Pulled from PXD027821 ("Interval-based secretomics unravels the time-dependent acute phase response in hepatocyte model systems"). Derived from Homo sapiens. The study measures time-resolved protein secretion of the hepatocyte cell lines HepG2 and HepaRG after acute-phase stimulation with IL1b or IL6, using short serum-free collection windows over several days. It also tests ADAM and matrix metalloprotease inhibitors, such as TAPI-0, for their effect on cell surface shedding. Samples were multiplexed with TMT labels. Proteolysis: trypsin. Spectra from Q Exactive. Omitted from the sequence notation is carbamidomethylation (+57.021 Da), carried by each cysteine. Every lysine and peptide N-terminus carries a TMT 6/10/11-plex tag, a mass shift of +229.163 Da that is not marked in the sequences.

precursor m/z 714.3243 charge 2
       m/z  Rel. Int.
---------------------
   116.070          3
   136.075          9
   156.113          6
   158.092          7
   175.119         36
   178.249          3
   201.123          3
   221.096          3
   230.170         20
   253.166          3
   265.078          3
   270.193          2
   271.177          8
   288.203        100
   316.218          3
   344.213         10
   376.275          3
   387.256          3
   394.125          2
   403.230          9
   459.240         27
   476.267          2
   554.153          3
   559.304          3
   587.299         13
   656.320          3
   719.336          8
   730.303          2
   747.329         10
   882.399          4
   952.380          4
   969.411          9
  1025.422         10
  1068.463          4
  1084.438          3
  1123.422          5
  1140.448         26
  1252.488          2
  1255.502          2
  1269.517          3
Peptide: NDQCYDDIR - 0.99
Mods: only the fixed ones | Formula: C55[13C]4H91N16[15N]O22S | Mass error: -0.7 ppm | Cleavages seen: 7 of 8 | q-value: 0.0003 | Residues the ladder does not order: Y5-D6
Ion assignments: immonium Y (136.075), y1-NH3 (158.092), y1 (175.119), tag ion (230.170), y2-H2O (270.193), y2-NH3 (271.177), y2 (288.203), a1 (316.218), b1 (344.213), internal-YDD (394.125), y3 (403.230), b2 (459.240), internal-CYDD (554.153), a3 (559.304), b3 (587.299), a4 (719.336), b4-NH3 (730.303), b4 (747.329), y7-NH3 (952.380), y7 (969.411), b6 (1025.422), y8 (1084.438), b7-NH3 (1123.422), b7 (1140.448)